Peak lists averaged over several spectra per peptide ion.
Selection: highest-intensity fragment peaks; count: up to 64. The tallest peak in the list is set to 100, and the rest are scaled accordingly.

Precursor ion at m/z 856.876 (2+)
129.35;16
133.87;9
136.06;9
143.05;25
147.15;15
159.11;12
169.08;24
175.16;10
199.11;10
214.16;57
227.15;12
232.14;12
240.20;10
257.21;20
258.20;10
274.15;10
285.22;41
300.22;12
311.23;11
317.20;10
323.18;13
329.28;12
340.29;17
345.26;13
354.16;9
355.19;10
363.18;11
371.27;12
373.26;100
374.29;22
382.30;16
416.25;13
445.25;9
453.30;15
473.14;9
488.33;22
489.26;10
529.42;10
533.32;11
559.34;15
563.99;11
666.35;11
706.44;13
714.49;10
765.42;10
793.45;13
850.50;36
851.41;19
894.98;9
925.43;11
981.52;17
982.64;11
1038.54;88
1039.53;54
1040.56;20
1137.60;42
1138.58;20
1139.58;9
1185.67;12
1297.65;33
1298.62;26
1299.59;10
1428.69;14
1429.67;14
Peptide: AAAAMC[+57.0215]VGMGSFADPEK
Assignment confidence: 0.99
Mods: carbamidomethylation on C6
Calculated monoisotopic mass: 1711.7368 Da
Bonds covered: 14 of 16
Fragment ions:
- 147.15: y1
- 373.26: y3
- 488.33: y4
- 559.34: y5
- 706.44: y6
- 793.45: y7
- 850.50: y8
- 981.52: y9
- 1038.54: y10
- 1137.60: y11
- 1297.65: y12
- 1428.69: y13
- 143.05: b2
- 214.16: b3
- 285.22: b4
- 416.25: b5
- 257.21: a4
- 374.29: y3 13C
- 489.26: y4 13C
- 851.41: y8 13C
- 982.64: y9 13C
- 1039.53: y10 13C
- 1138.58: y11 13C
- 1298.62: y12 13C
- 1429.67: y13 13C

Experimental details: The sample derives from Zea mays. Fragmented using HCD. Fragment masses are of low resolution, good to about 0.5 m/z.